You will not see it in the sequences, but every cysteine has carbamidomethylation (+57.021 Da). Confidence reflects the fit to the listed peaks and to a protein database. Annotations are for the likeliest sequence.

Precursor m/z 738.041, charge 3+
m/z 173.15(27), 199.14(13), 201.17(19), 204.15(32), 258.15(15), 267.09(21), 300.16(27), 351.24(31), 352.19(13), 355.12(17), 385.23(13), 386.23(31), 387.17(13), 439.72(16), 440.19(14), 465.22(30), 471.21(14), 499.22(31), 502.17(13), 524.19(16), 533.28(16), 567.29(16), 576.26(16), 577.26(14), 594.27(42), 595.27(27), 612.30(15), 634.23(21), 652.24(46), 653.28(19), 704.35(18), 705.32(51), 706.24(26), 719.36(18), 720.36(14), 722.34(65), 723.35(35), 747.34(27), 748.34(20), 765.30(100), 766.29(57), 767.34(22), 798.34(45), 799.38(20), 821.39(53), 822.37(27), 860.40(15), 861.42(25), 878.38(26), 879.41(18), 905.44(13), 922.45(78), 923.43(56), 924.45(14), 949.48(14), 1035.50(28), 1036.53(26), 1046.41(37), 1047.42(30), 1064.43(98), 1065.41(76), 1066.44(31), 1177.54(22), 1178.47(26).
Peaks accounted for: 204.15 y2 | 351.24 y3 | 465.22 y4 | 594.27 y5 | 722.34 y6 | 821.39 y7 | 922.45 y8 | 1035.50 y9 | 267.09 b2 | 524.19 b4 | 652.24 b5 | 765.30 b6 | 878.38 b7 | 439.72 b7^2+ | 949.48 b8 | 1064.43 b9 | 1177.54 b10 | 576.26 y5-H2O | 704.35 y6-H2O | 705.32 y6-NH3 | 905.44 y8-NH3 | 634.23 b5-H2O | 747.34 b6-H2O | 860.40 b7-H2O | 861.42 b7-NH3 | 1046.41 b9-H2O | 653.28 b5 isotope | 706.24 y6-NH3 isotope | 723.35 y6 isotope | 766.29 b6 isotope | 822.37 y7 isotope | 879.41 b7 isotope | 923.43 y8 isotope | 1047.42 b9-H2O isotope | 1065.41 b9 isotope
Candidate sequences: {"EHPCQILADLLTVQENFGK": "high, 99%"}
Mods: only the fixed ones
Molecular formula: C97H154N26O31S
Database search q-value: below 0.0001
Source protein: Ornithine carbamoyltransferase (Tery_1323, Q116D0)
Residues: 128-146
Order taken from the database: E1-H2, P3-C4, G18-K19

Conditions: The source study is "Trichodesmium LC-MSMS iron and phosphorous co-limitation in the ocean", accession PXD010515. Origin (species): Trichodesmium erythraeum IMS101. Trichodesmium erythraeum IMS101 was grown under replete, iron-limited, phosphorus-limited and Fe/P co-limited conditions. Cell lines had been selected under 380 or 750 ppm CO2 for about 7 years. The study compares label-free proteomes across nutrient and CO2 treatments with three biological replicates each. Recorded for this sample: strain: IMS101. Protease for the digest: trypsin. Spectra from Orbitrap Fusion. The fragment scans are low resolution (about ±0.5 m/z).